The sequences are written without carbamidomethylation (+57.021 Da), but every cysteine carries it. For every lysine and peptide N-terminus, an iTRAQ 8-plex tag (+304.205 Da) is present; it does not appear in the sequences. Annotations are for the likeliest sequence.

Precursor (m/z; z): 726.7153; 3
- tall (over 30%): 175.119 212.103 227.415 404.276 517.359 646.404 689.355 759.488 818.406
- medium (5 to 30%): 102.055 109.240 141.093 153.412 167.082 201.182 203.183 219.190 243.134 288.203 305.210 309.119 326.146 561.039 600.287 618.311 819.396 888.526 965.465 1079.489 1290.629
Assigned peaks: {"immonium E": 102.055, "y1": 175.119, "PN internal": 212.103, "LE internal": 243.134, "y2": 288.203, "intact tag": 305.210, "PNN internal": 326.146, "b1": 404.276, "b2": 517.359, "y5": 618.311, "b3": 646.404, "y6": 689.355, "b4": 759.488, "y7": 818.406, "b5": 888.526, "y8": 965.465, "y11": 1290.629}
Call: VLELEPNNFEASNELR [high, 99%]
Mods: only the fixed ones; Formula: C88[13C]7H152N25[15N]O32; Theoretical neutral mass: 2177.1271 Da; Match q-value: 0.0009; Order not fixed by the main ion series: P6-N8, S12-E14

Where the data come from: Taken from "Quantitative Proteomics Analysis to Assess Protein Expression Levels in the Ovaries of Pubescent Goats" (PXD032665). The sample derives from Capra hircus. Recorded for this sample: strain: Anhui white goat; material: ovary; itraq mix: prepubertal and pubertal ovaries. Proteins were subjected to digestion with trypsin. Spectra were acquired on Q Exactive HF.